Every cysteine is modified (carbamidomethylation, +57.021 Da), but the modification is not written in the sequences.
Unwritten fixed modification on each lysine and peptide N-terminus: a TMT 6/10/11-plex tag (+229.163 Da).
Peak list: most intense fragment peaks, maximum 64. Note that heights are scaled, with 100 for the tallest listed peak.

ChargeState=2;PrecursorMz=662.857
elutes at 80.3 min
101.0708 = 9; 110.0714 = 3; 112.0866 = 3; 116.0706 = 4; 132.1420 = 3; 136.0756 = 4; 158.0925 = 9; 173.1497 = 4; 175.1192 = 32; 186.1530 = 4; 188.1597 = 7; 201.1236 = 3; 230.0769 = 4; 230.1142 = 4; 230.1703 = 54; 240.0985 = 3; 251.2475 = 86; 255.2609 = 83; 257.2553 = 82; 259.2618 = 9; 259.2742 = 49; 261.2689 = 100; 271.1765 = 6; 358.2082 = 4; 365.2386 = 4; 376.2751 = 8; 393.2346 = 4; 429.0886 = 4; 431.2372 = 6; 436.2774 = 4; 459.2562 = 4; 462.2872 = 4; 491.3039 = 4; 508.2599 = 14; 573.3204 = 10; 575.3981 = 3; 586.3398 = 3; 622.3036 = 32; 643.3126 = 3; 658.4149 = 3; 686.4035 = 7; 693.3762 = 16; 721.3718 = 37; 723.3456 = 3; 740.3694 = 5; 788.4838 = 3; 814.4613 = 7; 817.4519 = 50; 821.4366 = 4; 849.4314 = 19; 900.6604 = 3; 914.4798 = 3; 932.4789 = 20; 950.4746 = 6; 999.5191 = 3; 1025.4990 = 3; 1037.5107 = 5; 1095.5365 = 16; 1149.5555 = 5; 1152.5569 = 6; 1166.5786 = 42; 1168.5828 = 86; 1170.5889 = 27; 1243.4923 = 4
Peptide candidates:
1. YDGGVQTSLR, probability 99%
Modified residues: only the fixed ones | Calculated mass: 1323.6986 Da | Matched intensity: 32% | Backbone bonds with an ion: 8 of 9 | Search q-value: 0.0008 | Neutral mass: 1323.699 Da | Stretches of unproven order: none
Labelled peaks: 230.1703 is tag ion | 817.4519 is y8 | 721.3718 is b5 | 175.1192 is y1 | 622.3036 is b4 | 932.4789 is y9 | 849.4314 is b6 | 693.3762 is a5 | 508.2599 is b2 | 158.0925 is y1-NH3 | 101.0708 is Q immonium | 950.4746 is b7 | 271.1765 is y2-NH3 | 1037.5107 is b8 | 393.2346 is b1 | 459.2562 is y4-NH3 | 821.4366 is a6 | 136.0756 is Y immonium | 365.2386 is a1 | 230.0769 is internal DGG | 358.2082 is y3-NH3 | 112.0866 is R-NH3 immonium

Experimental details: The sample derives from Mytilus galloprovincialis. Conditions of this sample: run type: fraction series; material: gills; mixed conditions: control, solvent control (acetone) and TDCPP 10 µg/L at 7 and 28 days; extract: high pH reversed-phase peptide fraction; fraction: fraction 3. For digestion, trypsin was used. Instrument for these spectra: LTQ Orbitrap Elite.